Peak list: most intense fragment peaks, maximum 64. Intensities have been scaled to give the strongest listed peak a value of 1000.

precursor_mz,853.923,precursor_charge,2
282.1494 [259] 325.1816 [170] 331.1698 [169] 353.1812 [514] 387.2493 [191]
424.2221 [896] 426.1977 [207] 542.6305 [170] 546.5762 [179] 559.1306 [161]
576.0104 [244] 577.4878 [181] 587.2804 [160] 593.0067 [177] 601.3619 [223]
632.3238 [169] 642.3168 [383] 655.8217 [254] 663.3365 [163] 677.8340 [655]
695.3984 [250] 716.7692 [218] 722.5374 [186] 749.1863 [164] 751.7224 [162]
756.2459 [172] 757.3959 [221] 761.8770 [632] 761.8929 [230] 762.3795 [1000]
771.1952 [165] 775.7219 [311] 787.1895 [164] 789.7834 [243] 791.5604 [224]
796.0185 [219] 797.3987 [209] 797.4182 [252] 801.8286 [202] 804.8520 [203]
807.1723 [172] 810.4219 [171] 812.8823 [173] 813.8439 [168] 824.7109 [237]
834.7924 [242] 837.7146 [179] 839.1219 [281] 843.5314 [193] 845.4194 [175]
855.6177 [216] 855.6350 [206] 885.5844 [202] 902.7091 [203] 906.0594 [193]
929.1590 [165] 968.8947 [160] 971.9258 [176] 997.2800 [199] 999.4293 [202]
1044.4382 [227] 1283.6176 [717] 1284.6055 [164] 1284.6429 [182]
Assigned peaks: 757.3959 y7; 1283.6176 y13; 642.3168 y13(2+); 677.8340 y14(2+) +A; 761.8770 y16(2+) +PA; 797.3987 y17(2+) +A; 282.1494 b3 +[+42.0106]-AAP; 353.1812 b4 +A; 424.2221 b5 +A; 663.3365 b8 +PAA; 845.4194 precursor-NH3(2+); 426.1977 internal-PAAGE; 762.3795 y16(2+) 13C
Plausible peptides:
1. [+42.0106]-AAPAAPAAGETGPDARLE (0.90)
Mods: acetylation on the N-terminus
Calculated monoisotopic mass: 1705.8271 Da
Bonds covered: 7 of 17
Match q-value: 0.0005
Observed mass: 1705.831 Da
Residues whose order the peaks leave open: P6-A8, G9-T11, G12-E18

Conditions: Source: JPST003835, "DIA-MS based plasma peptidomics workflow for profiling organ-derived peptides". The origin of the sample is Mus musculus. Experimental condition: material: liver; extract: endogenous peptide extract. The workflow contained no protease digestion step. The data come from timsTOF HT.